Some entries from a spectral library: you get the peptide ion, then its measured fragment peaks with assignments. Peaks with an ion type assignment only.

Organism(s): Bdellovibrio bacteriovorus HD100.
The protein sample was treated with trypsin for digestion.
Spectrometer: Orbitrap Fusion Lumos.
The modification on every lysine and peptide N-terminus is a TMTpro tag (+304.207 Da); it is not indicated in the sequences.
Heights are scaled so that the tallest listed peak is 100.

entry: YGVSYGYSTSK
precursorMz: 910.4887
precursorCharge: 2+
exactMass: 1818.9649
mz: [305.214, 451.320, 468.277, 525.299, 538.351, 596.368, 624.367, 711.402, 726.433, 946.516, 1066.555, 1094.543, 1196.616, 1352.700]
intensity: [63, 30, 100, 36, 38, 39, 64, 41, 82, 79, 41, 54, 63, 72]
assignment: ["whole tag", "y(1)", "b(1)", "b(2)", "y(2)", "a(3)", "b(3)", "b(4)", "y(4)", "y(6)", "a(7)", "b(7)", "y(8)", "y(10)"]
Probability correct: 0.99

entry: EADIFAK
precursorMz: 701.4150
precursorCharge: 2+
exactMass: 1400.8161
mz: [305.214, 406.261, 434.255, 451.319, 505.292, 522.356, 620.318, 669.423, 733.406, 782.507, 852.475, 880.473, 951.517, 968.572]
intensity: [12, 2, 4, 41, 2, 100, 14, 7, 8, 7, 2, 9, 50, 4]
assignment: ["whole tag", "a(1)", "b(1)", "y(1)", "b(2)", "y(2)", "b(3)", "y(3)", "b(4)", "y(4)", "a(5)", "b(5)", "b(6)", "y(6)"]
Probability correct: 0.98

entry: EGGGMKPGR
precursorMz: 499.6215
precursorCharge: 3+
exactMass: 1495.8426
mz: [215.114, 305.214, 312.166, 329.193, 381.252, 406.262, 434.257, 475.281, 493.618, 532.304, 584.835, 605.323, 708.369, 736.358, 744.466, 761.492, 949.561, 1006.581, 1063.601]
intensity: [5, 28, 46, 68, 9, 6, 27, 6, 6, 54, 100, 28, 8, 18, 5, 5, 6, 4, 29]
assignment: ["y(2)-NH3", "whole tag", "y(3)-NH3", "y(3)", "y(4)^2+", "a(1)", "b(1)", "y(6)^2+", "parent-H2O^3+", "y(8)^2+", "b(6)^2+", "b(4)", "a(5)", "b(5)", "y(4)-NH3", "y(4)", "y(6)", "y(7)", "y(8)"]
Probability correct: 0.99